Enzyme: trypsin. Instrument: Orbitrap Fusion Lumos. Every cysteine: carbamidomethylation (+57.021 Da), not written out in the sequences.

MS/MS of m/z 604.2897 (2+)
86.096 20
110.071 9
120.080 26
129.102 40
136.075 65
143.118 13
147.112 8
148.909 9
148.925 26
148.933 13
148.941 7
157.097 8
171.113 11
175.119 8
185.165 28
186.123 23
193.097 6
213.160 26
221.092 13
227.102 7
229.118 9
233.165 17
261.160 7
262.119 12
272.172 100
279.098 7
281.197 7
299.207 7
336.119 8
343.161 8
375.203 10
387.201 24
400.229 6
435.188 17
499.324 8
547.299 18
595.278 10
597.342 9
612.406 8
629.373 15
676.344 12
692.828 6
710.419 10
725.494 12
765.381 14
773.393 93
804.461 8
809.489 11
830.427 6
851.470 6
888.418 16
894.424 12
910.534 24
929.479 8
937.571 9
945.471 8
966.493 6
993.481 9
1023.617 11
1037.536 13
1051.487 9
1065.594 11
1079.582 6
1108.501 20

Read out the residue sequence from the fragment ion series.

The 2+ precursor at m/z 604.2897 corresponds to a neutral mass of 1206.565 Da.

The y series is read from the C-terminus and starts from water plus a proton (19.018):
y2 272.172: +253.154 = possibly P + R
y 400.229: +128.057 = possibly Q, or A + G
y 547.299: +147.070 = F
y 676.344: +129.045 = E
y 773.393: +97.049 = P
y 888.418: +115.025 = D
y 1051.487: +163.069 = Y
y 1108.501: +57.014 = G
Remainder from the last y ion to MH+: 99.07 = V

Starting from a proton (1.007), the b series reads from the N-terminus:
b 157.097: +156.090 = possibly R, or G + V
b 435.188: +278.091 = possibly D + Y, or F + M, or M + M(+15.99)

The steps fix VGYDPEF<gap 128.057><gap 253.154>, where a mass stands for residues that they leave open.

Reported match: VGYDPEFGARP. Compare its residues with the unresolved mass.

128.057 = GA (calculated 128.059)
253.154 = RP (calculated 253.154)
Calculated mass 1206.567 Da; observed 1206.565 Da.

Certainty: 0.99
Marked peaks: 272.17 = y2; 400.23 = y4; 547.30 = y5; 676.34 = y6; 773.39 = y7; 387.20 = y7 2+; 888.42 = y8; 1051.49 = y9; 1108.50 = y10; 157.10 = b2; 435.19 = b4; 129.10 = a2; 595.28 = prec-H2O 2+; 193.10 = int(GY-CO); 221.09 = int(GY); 227.10 = int(PE); 279.10 = int(YD); 336.12 = int(GYD); 120.08 = immonium F; 136.08 = immonium Y